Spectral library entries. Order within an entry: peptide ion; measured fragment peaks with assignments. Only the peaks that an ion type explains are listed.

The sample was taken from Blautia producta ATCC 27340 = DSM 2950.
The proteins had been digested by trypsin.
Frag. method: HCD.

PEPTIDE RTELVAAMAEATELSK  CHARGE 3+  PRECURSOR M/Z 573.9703
102.055	38 = immonium E
104.053	31 = immonium M
129.102	54 = y1-H2O+
130.086	12 = y1-NH3+
147.112	18 = y1+
171.111	17 = internal-VA
173.127	16 = internal-LS-CO
201.086	14 = internal-AE
201.122	23 = internal-LS
231.096	67 = internal-TE
234.143	14 = y2+
500.285	20 = b4+
577.314	12 = y5+
599.349	31 = b5+
648.355	30 = y6+
670.385	51 = b6+
713.428	23 = a7+
741.421	100 = b7+
759.379	11 = y7-H2O+
760.374	12 = y7-NH3+
777.396	24 = y7+
848.433	43 = y8+
872.458	32 = b8+
979.474	12 = y9+
Chance of being right: 99%

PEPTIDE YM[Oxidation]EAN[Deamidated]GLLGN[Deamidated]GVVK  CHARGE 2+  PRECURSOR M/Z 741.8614
102.055	50 = immonium E
129.102	48 = y1-H2O+
136.075	98 = immonium Y
147.112	31 = y1+
247.107	23 = b2-CH4SO+
311.104	58 = b2+
376.148	19 = b3-CH4SO+
402.270	46 = y4+
440.147	37 = b3+
574.317	53 = y6+
687.409	45 = y7+
857.508	45 = y9+
972.530	100 = y10+
1043.578	48 = y11+
1172.616	77 = y12+
Chance of being right: 99%

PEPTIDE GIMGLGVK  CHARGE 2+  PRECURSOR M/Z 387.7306
104.052	17 = immonium M
129.102	41 = y1-H2O+
130.085	26 = y1-NH3+
143.117	100 = a2+
147.112	45 = y1+
171.111	15 = b2+
228.133	6 = internal-GLG
303.201	13 = y3+
327.200	6 = internal-GLGV
359.172	9 = b4+
416.284	6 = y4+
473.305	32 = y5+
604.345	71 = y6+
Chance of being right: 99%